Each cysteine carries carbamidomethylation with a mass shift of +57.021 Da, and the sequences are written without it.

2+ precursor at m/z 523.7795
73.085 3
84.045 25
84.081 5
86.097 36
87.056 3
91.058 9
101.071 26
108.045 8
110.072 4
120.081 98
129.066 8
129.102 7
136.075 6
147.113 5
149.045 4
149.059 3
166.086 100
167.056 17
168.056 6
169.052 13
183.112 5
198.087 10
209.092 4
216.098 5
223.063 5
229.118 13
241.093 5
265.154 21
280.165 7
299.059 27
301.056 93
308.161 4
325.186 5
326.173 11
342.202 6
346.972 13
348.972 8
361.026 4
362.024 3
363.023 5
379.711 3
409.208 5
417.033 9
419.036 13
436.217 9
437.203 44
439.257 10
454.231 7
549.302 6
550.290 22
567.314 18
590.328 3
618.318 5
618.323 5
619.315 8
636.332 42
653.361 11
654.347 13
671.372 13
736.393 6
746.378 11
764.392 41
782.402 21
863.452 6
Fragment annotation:
84.045	E-H2O immonium
86.097	L/I immonium
101.071	a1
120.081	F immonium
166.086	y1
198.087	internal SQ-H2O
209.092	b2-NH3
216.098	internal SQ
229.118	internal VE
265.154	y2
308.161	b3-NH3
325.186	b3
326.173	internal PVE
342.202	internal VEL
436.217	b4-H2O
437.203	b4-NH3
439.257	internal PVEL
454.231	b4
549.302	b5-H2O
550.290	b5-NH3
567.314	b5
636.332	b6-H2O
654.347	b6
764.392	b7-H2O
782.402	b7
Candidates:
1) QPVELSQVF [99%]
Mods: none; Calculated mass: 1045.5444 Da; Error: +0.0 ppm; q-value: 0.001; Precursor neutral mass: 1045.544 Da; Order not shown by the fragments: Q1-V3

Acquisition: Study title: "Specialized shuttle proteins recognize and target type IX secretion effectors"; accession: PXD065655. Derived from Flavobacterium johnsoniae. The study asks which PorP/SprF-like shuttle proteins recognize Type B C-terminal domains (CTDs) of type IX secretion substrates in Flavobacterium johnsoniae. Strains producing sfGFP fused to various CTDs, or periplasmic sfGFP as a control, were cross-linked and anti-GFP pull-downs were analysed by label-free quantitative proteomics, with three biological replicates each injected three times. Conditions of this sample: strain: CJ1827 (streptomycin-resistant derivative of ATCC 17061); material: cell lysate; medium: Casitone Yeast Extract (CYE); extract: anti-GFP co-immunoprecipitation after DSSO cross-linking. Digestion enzyme: trypsin. Recorded on Q Exactive Plus. Multiply charged fragments may be listed at their singly charged m/z, since the data were charge-deconvoluted.